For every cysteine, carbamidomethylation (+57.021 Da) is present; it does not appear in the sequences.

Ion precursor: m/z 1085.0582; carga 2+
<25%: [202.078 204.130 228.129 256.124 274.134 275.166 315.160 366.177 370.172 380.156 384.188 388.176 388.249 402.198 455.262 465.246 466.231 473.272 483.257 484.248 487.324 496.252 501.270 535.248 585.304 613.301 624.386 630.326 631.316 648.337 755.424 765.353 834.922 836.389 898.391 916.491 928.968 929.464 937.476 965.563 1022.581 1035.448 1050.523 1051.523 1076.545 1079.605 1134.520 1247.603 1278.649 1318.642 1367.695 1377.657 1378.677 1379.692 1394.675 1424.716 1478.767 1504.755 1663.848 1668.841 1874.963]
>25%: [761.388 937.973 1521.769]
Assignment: LNSSVFPGCQGGPLMHVIAGK - 90%
Precursor error: +6.8 ppm
Bond coverage: 11 of 20
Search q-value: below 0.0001
Source protein: Serine hydroxymethyltransferase (glyA, Q7N216)
Species: Photorhabdus laumondii
Measured neutral mass: 2168.102 Da
Order not shown by the fragments: L1-S4, C9-Q10, P13-L14, V17-K21
Matched peaks: y5 = 487.324 | y6 = 624.386 | y7 = 755.424 | y9 = 965.563 | y10 = 1022.581 | y11 = 1079.605 | y13 = 1367.695 | y14 = 1424.716 | y15 = 1521.769 | y15++ = 761.388 | y16 = 1668.841 | y16++ = 834.922 | b4 = 402.198 | b5 = 501.270 | b6 = 648.337 | y15-NH3 = 1504.755 | b4-H2O = 384.188 | b5-H2O = 483.257 | b6-H2O = 630.326 | b6-NH3 = 631.316 | a5 = 473.272 | precursor-NH3++ = 1076.545

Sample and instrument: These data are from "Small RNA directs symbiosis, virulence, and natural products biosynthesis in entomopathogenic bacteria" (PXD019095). Sample species: Photorhabdus laumondii. Enzyme: trypsin. Tandem mass spectra were obtained on Q Exactive.